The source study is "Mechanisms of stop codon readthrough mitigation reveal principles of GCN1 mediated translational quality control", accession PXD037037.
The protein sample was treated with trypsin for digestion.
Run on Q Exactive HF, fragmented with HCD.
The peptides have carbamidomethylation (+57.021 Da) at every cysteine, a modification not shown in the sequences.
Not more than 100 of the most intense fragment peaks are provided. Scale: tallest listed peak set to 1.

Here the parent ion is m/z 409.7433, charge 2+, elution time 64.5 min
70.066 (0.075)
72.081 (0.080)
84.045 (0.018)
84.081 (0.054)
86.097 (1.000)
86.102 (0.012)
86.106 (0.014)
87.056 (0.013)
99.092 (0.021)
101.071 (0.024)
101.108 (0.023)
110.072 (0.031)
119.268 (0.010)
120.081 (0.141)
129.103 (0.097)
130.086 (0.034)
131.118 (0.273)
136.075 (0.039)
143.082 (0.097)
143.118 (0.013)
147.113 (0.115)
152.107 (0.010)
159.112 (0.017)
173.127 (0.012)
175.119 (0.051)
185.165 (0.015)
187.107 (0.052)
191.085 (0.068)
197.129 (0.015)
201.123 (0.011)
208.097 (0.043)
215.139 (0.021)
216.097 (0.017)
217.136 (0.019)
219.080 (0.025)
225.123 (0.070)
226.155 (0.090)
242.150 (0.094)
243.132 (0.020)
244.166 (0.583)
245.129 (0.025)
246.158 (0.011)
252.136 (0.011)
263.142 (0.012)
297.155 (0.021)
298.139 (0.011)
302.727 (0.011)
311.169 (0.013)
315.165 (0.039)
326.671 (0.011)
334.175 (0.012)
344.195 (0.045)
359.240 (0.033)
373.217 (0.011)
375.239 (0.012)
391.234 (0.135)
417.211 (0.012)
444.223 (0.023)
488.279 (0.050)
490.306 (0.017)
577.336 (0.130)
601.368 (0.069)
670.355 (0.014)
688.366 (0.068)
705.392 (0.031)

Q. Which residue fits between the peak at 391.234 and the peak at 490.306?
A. Observed 99.072, residue mass 99.068, matched to valine (V).

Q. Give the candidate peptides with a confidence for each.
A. LQSVFPK, 99%

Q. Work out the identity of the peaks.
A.
y1 +K 147.113
y2 +P 244.166
y3 +F 391.234
y4 +V 490.306
y5 +S 577.336
y6 +Q 705.392
b2 +LQ 242.150
y1-H2O 129.103
y1-NH3 130.086
y2-H2O 226.155
y6-NH3 688.366
y6-H2O^2 344.195
b2-NH3 225.123
b3-H2O 311.169
internal SV-CO 159.112
internal SV 187.107
internal QS 216.097
internal FP-CO 217.136
internal FP 245.129
internal QSV-H2O 297.155
internal QSV 315.165
internal SVF 334.175
Imm-P 70.066
Imm-V 72.081
Imm-Q-NH3 84.045
Imm-K-NH3 84.081
Imm-L/I 86.097
Imm-Q 101.071
Imm-K 101.108
Imm-F 120.081

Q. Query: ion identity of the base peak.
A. It is Imm-L/I at m/z 86.097: the immonium ion of leucine or isoleucine.

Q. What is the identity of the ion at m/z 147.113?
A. The ion at m/z 147.113 is y1, corresponding to the last residue (K), charge 1+.

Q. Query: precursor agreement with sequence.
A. The error is +2.8 ppm, given a calculated m/z of 409.7422.

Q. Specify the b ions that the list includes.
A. b2.